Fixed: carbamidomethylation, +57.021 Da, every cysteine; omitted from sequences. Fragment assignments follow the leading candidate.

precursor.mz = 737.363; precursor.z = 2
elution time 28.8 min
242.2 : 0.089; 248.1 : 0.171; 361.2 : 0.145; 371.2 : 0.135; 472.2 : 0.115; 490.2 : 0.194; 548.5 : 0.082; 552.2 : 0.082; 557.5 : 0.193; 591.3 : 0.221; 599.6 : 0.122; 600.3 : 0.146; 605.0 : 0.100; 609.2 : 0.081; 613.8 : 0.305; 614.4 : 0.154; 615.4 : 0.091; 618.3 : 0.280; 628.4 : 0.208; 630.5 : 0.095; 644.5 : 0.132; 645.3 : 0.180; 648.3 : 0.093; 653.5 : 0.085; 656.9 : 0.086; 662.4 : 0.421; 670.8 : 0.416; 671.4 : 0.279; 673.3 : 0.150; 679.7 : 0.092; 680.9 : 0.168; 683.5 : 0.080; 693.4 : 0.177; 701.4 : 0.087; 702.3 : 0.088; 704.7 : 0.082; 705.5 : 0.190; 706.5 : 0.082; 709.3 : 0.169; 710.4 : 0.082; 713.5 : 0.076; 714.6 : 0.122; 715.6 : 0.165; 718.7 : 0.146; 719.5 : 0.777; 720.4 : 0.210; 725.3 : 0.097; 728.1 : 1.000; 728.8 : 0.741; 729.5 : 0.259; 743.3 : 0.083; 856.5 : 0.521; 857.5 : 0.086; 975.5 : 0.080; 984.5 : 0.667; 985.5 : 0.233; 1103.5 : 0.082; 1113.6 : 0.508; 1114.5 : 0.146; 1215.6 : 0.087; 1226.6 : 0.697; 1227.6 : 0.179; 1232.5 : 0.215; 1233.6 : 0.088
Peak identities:
- 242.2: b(2)
- 248.1: y(2)
- 361.2: y(3)
- 371.2: b(3)
- 472.2: y(4)-H2O
- 490.2: y(4)
- 557.5: b(9)^2
- 600.3: a(5) or y(5)-H2O
- 613.8: b(10)^2
- 618.3: y(5)
- 628.4: b(5)
- 670.8: b(11)^2
- 680.9: y(11)^2
- 713.5: y(6)-H2O
- 725.3: b(6)-H2O
- 728.1: p-H2O^2
- 743.3: b(6)
- 856.5: b(7)
- 857.5: b(7)+i
- 975.5: y(8)
- 984.5: b(8)
- 985.5: b(8)+i
- 1103.5: y(9)
- 1113.6: b(9)
- 1114.5: b(9)+i
- 1215.6: y(10)-NH3
- 1226.6: b(10)
- 1227.6: b(10)+i
- 1232.5: y(10)
- 1233.6: y(10)+i
Peptide: LQEKEDLQELND
Est. probability: 99%
Mods: none | Formula: C61H100N16O26 | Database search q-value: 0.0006 | Termini: one end was not made by the enzyme

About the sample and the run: The sample: run type: standard; material: synthetic tryptic peptide pool. Setup: Orbitrap Fusion ETD, CID. Expect fragment mass errors of up to 0.5 m/z. Material: synthetic peptides.